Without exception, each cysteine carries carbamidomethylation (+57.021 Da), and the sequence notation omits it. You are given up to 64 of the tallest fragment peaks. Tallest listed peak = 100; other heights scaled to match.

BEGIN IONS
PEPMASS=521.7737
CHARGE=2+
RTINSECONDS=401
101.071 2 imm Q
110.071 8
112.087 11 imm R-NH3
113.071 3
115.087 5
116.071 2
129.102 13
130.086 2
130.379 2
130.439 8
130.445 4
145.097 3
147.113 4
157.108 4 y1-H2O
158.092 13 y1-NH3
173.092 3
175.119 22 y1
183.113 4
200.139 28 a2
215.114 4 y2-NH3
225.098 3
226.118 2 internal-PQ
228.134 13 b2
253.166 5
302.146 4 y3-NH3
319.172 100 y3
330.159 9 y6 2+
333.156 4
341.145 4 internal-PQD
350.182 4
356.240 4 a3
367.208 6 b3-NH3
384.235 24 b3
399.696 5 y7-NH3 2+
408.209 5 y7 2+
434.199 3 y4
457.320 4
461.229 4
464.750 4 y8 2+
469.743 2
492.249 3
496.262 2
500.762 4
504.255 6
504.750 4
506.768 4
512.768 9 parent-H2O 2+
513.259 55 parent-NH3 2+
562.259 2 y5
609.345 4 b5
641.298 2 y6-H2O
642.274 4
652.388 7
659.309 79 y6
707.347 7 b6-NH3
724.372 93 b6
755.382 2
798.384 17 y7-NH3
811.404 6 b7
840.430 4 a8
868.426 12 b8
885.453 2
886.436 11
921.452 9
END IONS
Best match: NLRPQDSGR
Estimated confidence: 99%
Close rivals: -
Error: +1.2 ppm
Intensity explained: 79%
Cleavages seen: 8 of 8
Protein: Obscurin (OBSCN, Q5VST9)
Measured neutral mass: 1041.533 Da
Order not shown by the fragments: none

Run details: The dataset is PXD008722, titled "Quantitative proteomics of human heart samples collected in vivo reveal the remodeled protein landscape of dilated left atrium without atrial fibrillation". Sample: Homo sapiens. Conditions of this sample: material: right atrium biopsy; clinical group: mitral valve regurgitation; fraction: 10. The protease used was trypsin. Instrument: Q Exactive, HCD.